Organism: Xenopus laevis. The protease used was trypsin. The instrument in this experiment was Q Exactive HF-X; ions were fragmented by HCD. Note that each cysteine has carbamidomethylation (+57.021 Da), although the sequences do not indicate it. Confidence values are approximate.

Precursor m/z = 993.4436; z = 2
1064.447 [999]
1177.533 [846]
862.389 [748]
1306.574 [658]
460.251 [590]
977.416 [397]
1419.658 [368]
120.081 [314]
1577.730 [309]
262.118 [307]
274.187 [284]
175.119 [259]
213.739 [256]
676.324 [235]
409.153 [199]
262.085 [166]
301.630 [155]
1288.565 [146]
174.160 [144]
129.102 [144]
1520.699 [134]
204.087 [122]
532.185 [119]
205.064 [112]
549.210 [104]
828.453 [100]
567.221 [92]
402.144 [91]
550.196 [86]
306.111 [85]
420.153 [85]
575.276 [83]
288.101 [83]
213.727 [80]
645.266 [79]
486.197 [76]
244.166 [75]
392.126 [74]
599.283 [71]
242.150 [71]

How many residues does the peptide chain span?
Peptide length = 18 residues.

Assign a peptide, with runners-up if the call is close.
FNM[Oxidation]GTLELSDGETDGEVR
ID confidence: 99%

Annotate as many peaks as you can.
120.08 (imm F); 175.12 (y1); 205.06 (internal-M[Oxidation]G); 262.09 (internal-NM[Oxidation]); 262.12 (b2); 274.19 (y2); 288.10 (internal-M[Oxidation]GT-H2O); 306.11 (internal-M[Oxidation]GT); 392.13 (b3-NH3); 409.15 (b3); 420.15 (internal-NM[Oxidation]GT); 460.25 (y4); 549.21 (b5-H2O); 550.20 (b5-NH3); 567.22 (b5); 575.28 (y5); 676.32 (y6); 862.39 (y8); 977.42 (y9); 1064.45 (y10); 1177.53 (y11); 1288.57 (y12-H2O); 1306.57 (y12); 1419.66 (y13); 1520.70 (y14); 1577.73 (y15)

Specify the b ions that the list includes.
b2, b3 and b5.